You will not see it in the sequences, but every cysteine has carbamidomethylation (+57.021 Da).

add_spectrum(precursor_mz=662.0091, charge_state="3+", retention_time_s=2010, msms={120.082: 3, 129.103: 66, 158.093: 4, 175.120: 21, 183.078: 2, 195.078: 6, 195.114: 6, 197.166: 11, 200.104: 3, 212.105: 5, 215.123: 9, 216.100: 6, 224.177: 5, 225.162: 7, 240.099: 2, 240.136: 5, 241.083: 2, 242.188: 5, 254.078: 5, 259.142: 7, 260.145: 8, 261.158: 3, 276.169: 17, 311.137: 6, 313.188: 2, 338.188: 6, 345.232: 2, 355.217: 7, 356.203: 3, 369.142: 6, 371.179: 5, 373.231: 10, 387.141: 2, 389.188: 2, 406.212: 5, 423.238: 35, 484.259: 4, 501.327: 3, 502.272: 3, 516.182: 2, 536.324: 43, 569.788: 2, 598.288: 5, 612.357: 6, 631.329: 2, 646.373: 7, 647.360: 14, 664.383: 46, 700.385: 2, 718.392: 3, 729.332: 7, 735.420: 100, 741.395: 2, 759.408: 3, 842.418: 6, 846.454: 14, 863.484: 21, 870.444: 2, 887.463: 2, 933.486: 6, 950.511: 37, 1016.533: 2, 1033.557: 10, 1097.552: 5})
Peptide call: KLMKEEQM(+15.99)SQAQLFTR [0.99]
Chemical formula: C84H142N24O27S2
Error: +6.9 ppm
Bonds covered: 13 of 15
Protein match: Acyl-coenzyme A thioesterase THEM4 (THEM4, Q5T1C6)
Location: 98-113
Species: Homo sapiens
Residues whose order the peaks leave open: K1-L2
Explained peaks: 735.420 -> y6, 664.383 -> y5, 536.324 -> y4, 950.511 -> y8, 423.238 -> y3, 863.484 -> y7, 175.120 -> y1, 276.169 -> y2, 846.454 -> y7-NH3, 647.360 -> y5-NH3, 1033.557 -> y9-CH4SO, 373.231 -> b3, 260.145 -> internal MK, 355.217 -> b3-H2O, 646.373 -> y5-H2O, 225.162 -> b2-NH3, 259.142 -> y2-NH3, 933.486 -> y8-NH3, 216.100 -> internal SQ, 612.357 -> b5-H2O, 242.188 -> b2, 406.212 -> y3-NH3, 224.177 -> b2-H2O, 371.179 -> internal MKE-H2O, 1097.552 -> y9, 158.093 -> y1-NH3, 200.104 -> internal QA, 502.272 -> internal LMKE, 718.392 -> y6-NH3, 356.203 -> b3-NH3, 501.327 -> b4, 759.408 -> b6, 120.082 -> immonium F, 389.188 -> internal MKE, 313.188 -> internal AQL, 741.395 -> b6-H2O, 345.232 -> a3, 887.463 -> b7, 870.444 -> b7-NH3

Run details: Source organism: Homo sapiens. Fragmentation: HCD.